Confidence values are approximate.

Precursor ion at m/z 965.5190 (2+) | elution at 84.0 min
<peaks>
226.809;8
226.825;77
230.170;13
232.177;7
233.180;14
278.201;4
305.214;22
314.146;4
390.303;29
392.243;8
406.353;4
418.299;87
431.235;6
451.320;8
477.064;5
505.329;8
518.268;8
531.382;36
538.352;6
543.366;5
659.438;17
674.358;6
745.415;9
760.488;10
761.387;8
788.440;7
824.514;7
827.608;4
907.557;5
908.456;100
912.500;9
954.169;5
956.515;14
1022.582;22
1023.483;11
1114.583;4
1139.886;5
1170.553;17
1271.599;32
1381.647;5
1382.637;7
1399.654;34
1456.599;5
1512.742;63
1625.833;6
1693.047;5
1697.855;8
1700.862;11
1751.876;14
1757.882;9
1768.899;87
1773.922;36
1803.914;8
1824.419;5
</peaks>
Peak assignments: y9 (908.456), b1 (418.299), y14 (1512.742), b2 (531.382), y13 (1399.654), y12 (1271.599), a1 (390.303), cleaved tag (305.214), b6 (1022.582), b3 (659.438), y11 (1170.553), parent-H2O^2 (956.515), y10 (1023.483), b4 (760.488), y5 (518.268), y8 (761.387), y13-NH3 (1382.637), y4 (431.235), y7 (674.358), b5 (907.557), y13-H2O (1381.647)
Hits:
1. [TMTpro]-ILQTFDFSGVSQGAR | 99%
Mods: a TMTpro tag on the N-terminus
Theoretical neutral mass: 1929.0281 Da
Error: -2.4 ppm
Bonds covered: 10 of 14
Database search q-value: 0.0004
Source protein: Putative O-antigen ligase WaaL (Bd1674, Q6MMF8)
Location: 256-270
Protein's organism: Bdellovibrio bacteriovorus
Observed mass: 1929.023 Da

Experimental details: Species of origin: Bdellovibrio bacteriovorus HD100. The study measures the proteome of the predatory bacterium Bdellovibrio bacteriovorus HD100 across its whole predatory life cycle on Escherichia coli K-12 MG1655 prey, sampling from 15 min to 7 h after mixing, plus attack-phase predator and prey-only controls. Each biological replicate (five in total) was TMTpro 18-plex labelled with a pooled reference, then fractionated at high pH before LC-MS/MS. Protease for the digest: trypsin. The instrument in this experiment was Orbitrap Fusion Lumos.